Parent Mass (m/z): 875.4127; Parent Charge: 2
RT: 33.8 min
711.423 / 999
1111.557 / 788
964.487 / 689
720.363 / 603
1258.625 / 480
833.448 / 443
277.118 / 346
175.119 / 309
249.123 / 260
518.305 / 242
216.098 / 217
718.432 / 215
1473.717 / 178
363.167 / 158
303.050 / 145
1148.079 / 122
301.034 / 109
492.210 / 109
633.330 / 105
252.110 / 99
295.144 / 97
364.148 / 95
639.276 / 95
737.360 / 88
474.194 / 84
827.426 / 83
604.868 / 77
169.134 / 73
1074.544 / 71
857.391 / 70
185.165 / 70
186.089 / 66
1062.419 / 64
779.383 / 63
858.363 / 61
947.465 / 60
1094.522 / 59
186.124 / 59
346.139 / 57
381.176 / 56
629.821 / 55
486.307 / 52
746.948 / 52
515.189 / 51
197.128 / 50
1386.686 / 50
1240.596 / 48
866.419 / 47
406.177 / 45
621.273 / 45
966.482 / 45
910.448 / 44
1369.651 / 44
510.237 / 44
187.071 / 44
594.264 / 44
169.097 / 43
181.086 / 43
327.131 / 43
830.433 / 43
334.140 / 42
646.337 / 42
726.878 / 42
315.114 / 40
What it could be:
1) FESQFFMISDTNKR	90%
Calculated monoisotopic mass: 1748.8192 Da
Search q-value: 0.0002
Matched peaks:
711.423 / 999 ?
1111.557 / 788 y9
964.487 / 689 y8
720.363 / 603 y6
1258.625 / 480 y10
833.448 / 443 y7
277.118 / 346 b2
175.119 / 309 y1
249.123 / 260 a2
518.305 / 242 y4
216.098 / 217 internal SQ
718.432 / 215 ?
1473.717 / 178 y12
363.167 / 158 internal SQF
303.050 / 145 ?
1148.079 / 122 ?
301.034 / 109 ?
492.210 / 109 b4
633.330 / 105 y5
252.110 / 99 ?
295.144 / 97 internal FF
364.148 / 95 b3
639.276 / 95 b5
737.360 / 88 y12 2+
474.194 / 84 b4-H2O
827.426 / 83 ?
604.868 / 77 ?
169.134 / 73 ?
1074.544 / 71 ?
857.391 / 70 ?
185.165 / 70 ?
186.089 / 66 ?
1062.419 / 64 ?
779.383 / 63 ?
858.363 / 61 ?
947.465 / 60 y8-NH3
1094.522 / 59 y9-NH3
186.124 / 59 ?
346.139 / 57 b3-H2O
381.176 / 56 ?
629.821 / 55 y10 2+
486.307 / 52 ?
746.948 / 52 ?
515.189 / 51 ?
197.128 / 50 ?
1386.686 / 50 y11
1240.596 / 48 ?
866.419 / 47 p-H2O 2+
406.177 / 45 ?
621.273 / 45 b5-H2O
966.482 / 45 ?
910.448 / 44 ?
1369.651 / 44 y11-NH3
510.237 / 44 internal SQFF
187.071 / 44 ?
594.264 / 44 ?
169.097 / 43 ?
181.086 / 43 ?
327.131 / 43 ?
830.433 / 43 ?
334.140 / 42 ?
646.337 / 42 ?
726.878 / 42 ?
315.114 / 40 ?

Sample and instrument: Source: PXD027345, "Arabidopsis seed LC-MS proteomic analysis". Sample species: Arabidopsis thaliana. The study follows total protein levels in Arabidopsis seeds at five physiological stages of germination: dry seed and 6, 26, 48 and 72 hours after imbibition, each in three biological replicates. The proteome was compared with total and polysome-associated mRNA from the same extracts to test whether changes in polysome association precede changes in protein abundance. Conditions of this sample: strain: Columbia-0; material: germinating seeds; genotype: wild type; extract: total protein, chloroform/methanol precipitation, tryptic digest. The sample was digested using trypsin. Tandem mass spectra were obtained on Q Exactive HF by means of HCD fragmentation.